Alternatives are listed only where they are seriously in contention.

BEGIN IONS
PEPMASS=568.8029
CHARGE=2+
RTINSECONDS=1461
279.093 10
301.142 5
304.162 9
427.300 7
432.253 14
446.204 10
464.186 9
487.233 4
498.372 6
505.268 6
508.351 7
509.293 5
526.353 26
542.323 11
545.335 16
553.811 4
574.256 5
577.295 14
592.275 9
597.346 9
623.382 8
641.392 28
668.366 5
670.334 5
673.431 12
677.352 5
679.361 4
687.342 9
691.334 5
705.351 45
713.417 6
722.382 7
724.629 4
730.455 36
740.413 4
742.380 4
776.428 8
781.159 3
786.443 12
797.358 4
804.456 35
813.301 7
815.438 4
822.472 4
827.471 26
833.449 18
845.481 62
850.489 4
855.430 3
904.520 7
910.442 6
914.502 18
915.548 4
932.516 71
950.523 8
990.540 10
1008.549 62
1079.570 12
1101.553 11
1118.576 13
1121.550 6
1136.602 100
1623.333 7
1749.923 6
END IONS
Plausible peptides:
#1 GAYDGKIKVW | 99%
Mods: none; Molecular formula: C54H81N13O14; Calculated mass: 1135.6026 Da; Matched intensity: 64%; Bond coverage: 9 of 9; Precursor neutral mass: 1135.591 Da; Residues the ladder does not order: none
Peaks accounted for:
* 304.162 = y2
* 432.253 = y3
* 545.335 = y4
* 673.431 = y5
* 730.455 = y6
* 845.481 = y7
* 1008.549 = y8
* 1079.570 = y9
* 464.186 = b5
* 592.275 = b6
* 705.351 = b7
* 833.449 = b8
* 932.516 = b9
* 713.417 = y6-NH3
* 827.471 = y7-H2O
* 990.540 = y8-H2O
* 574.256 = b6-H2O
* 687.342 = b7-H2O
* 815.438 = b8-H2O
* 914.502 = b9-H2O
* 677.352 = a7
* 904.520 = a9
* 1136.602 = parent
* 279.093 = int(YD)
* 427.300 = int(GKIK)

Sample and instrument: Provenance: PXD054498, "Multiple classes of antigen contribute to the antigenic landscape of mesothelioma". Sampled organism(s): Homo sapiens. Digestion enzyme: none used. Instrument: Bruker Daltonics timsTOF series.